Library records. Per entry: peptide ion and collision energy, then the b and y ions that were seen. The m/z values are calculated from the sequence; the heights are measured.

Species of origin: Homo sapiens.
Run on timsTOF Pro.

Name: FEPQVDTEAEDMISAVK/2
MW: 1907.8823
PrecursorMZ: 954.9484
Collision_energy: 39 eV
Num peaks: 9
404.250 46 y4
502.230 34 b4
517.334 100 y5
601.298 29 b5
716.325 26 b6
817.373 43 b7
892.444 40 y8
946.415 31 b8
963.482 16 y9

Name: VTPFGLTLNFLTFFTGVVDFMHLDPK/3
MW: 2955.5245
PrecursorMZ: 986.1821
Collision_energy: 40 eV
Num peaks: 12
244.166 52 y2
600.808 56 y10^2
609.336 58 y5
615.350 76 b6
716.398 83 b7
740.376 57 y6
829.482 65 b8
1002.471 61 y8
1007.511 43 y17^2
1121.074 79 y19^2
1171.598 100 y20^2
1257.630 37 y11

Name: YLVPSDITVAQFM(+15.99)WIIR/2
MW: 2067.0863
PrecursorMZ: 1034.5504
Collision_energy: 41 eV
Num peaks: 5
277.155 65 b2
376.223 100 b3
675.335 33 b6
734.402 69 y5
1080.566 6 y8

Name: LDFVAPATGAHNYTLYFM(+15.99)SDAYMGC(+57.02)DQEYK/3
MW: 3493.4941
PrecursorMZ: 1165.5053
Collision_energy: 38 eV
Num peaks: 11
439.219 81 y3
475.255 46 b4
546.292 53 b5
567.277 47 y4
714.382 59 b7
842.335 34 y6
867.928 91 b16^2
943.488 63 b10
962.365 56 y15^2
1116.009 100 b20^2
1151.528 41 b21^2

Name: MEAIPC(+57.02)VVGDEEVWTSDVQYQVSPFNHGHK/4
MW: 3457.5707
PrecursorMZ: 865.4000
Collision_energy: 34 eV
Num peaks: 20
261.090 60 b2
332.127 46 b3
445.212 90 b4
542.264 51 b5
657.323 98 y11^2
702.295 32 b6
770.886 100 y13^2
801.363 38 b7
828.400 59 y14^2
871.916 93 y15^2
922.440 37 y16^2
923.448 45 y8
1015.479 53 y17^2
1022.517 25 y9
1065.014 97 y18^2
1194.056 11 y20^2
1201.523 78 b11
1280.080 66 y22^2
1329.615 97 y23^2
1429.634 18 b13

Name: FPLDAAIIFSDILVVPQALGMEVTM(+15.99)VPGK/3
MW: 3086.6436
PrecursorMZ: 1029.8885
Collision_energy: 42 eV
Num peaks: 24
204.134 100 y2
301.187 50 y3
400.255 39 y4
473.239 42 b4
504.249 31 y9^2
544.277 38 b5
547.291 11 y5
615.314 56 b6
648.339 44 y6
728.398 30 b7
737.376 54 y14^2
747.407 33 y7
786.910 60 y15^2
841.482 41 b8
876.450 25 y8
1007.490 30 y9
1064.511 21 y10
1177.596 22 y11
1190.609 24 b11
1248.633 28 y12
1416.777 24 b13
1473.744 23 y14
1515.846 17 b14
1614.914 26 b15

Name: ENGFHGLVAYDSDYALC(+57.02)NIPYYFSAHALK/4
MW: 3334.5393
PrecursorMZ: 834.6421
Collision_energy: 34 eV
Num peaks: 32
448.183 36 b4
463.230 37 b9^2
468.293 45 y4
539.330 33 y5
544.762 46 b10^2
585.242 38 b5
598.809 61 y10^2
602.275 100 b11^2
626.362 38 y6
642.263 44 b6
655.351 58 y11^2
703.305 70 b13^2
712.372 54 y12^2
755.347 32 b7
773.430 10 y7
784.836 28 b14^2
792.387 74 y13^2
820.355 38 b15^2
848.929 43 y14^2
854.416 39 b8
884.448 27 y15^2
925.453 52 b9
956.912 49 b17^2
965.980 39 y16^2
1023.493 36 y17^2
1067.009 44 y18^2
1070.476 5 b19^2
1088.516 11 b10
1196.610 20 y10
1203.543 5 b11
1405.602 14 b13
1583.767 15 y13

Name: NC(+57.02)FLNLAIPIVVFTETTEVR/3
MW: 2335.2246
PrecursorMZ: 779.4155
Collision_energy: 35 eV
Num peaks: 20
274.187 37 y2
422.149 69 b3
491.746 51 y8^2
535.233 47 b4
605.325 70 y5
649.276 24 b5
695.882 100 y12^2
734.368 40 y6
752.424 35 y13^2
762.360 46 b6
833.397 58 b7
835.416 62 y7
946.482 61 b8
982.484 61 y8
1081.552 10 y9
1156.618 24 b10
1180.621 5 y10
1293.705 20 y11
1354.755 12 b12
1390.758 5 y12

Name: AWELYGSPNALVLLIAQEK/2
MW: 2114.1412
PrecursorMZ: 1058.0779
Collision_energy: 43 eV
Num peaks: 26
258.124 33 b2
276.155 75 y2
387.166 74 b3
404.214 32 y3
475.251 100 y4
500.250 61 b4
588.335 45 y5
663.314 89 b5
701.419 22 y6
720.335 27 b6
807.367 73 b7
814.503 26 y7
904.420 13 b8
913.572 33 y8
1018.463 5 b9
1026.656 38 y9
1089.500 9 b10
1097.693 14 y10
1202.584 27 b11
1211.736 4 y11
1301.652 28 b12
1308.789 24 y12
1395.821 10 y13
1414.737 20 b13
1452.842 16 y14
1527.821 14 b14

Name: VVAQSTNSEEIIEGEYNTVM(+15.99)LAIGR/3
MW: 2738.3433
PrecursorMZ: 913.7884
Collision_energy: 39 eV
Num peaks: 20
232.140 37 y2
345.224 100 y3
398.240 27 b4
416.262 37 y4
485.272 14 b5
529.346 9 y5
577.305 80 y10^2
676.381 31 y6
700.362 20 b7
734.859 32 y13^2
775.449 37 y7
787.394 33 b8
791.401 44 y14^2
876.497 46 y8
916.437 34 b9
990.540 27 y9
1045.480 23 b10
1153.603 22 y10
1158.564 20 b11
1339.667 24 y12

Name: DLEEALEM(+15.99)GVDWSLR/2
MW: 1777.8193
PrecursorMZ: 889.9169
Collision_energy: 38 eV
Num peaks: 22
288.203 16 y2
358.161 93 b3
375.235 30 y3
487.203 65 b4
558.241 80 b5
561.314 50 y4
671.325 29 b6
676.341 40 y5
775.410 68 y6
800.367 45 b7
832.431 100 y7
947.403 38 b8
979.467 44 y8
1004.424 41 b9
1103.493 5 b10
1108.509 70 y9
1218.519 45 b11
1221.593 17 y10
1292.630 15 y11
1421.673 5 y12
1491.631 30 b13
1550.716 27 y13

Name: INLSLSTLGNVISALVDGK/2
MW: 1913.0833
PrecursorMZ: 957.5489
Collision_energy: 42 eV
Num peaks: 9
228.134 100 b2
418.230 60 y4
628.366 22 b6
689.383 26 y7
729.414 60 b7
802.467 49 y8
842.498 48 b8
1225.715 59 b12
1373.763 56 y14

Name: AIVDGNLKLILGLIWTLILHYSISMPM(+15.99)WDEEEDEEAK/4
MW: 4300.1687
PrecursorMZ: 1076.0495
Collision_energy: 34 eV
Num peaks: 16
591.262 67 y5
640.252 100 y10^2
660.916 50 b13^2
717.458 48 b14^2
720.305 24 y6
762.296 86 y12^2
811.467 6 b8
827.816 86 y13^2
849.347 80 y7
861.022 92 b16^2
871.332 48 y14^2
978.390 31 y8
1093.417 33 y9
1279.496 49 y10
1280.767 53 b23^2
1389.803 40 b25^2

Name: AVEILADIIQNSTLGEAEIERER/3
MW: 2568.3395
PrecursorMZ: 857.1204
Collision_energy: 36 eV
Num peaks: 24
300.155 100 b3
413.239 67 b4
451.738 39 y7^2
526.324 28 b5
544.770 23 y9^2
597.361 12 b6
601.312 34 y10^2
651.836 44 y11^2
695.352 28 y12^2
712.388 32 b7
752.374 31 y13^2
816.403 23 y14^2
825.472 3 b8
831.432 24 y6
872.945 21 y15^2
902.469 34 y7
929.487 50 y16^2
938.556 9 b9
987.000 58 y17^2
1022.519 40 y18^2
1066.614 22 b10
1079.061 33 y19^2
1135.603 17 y20^2
1201.617 28 y10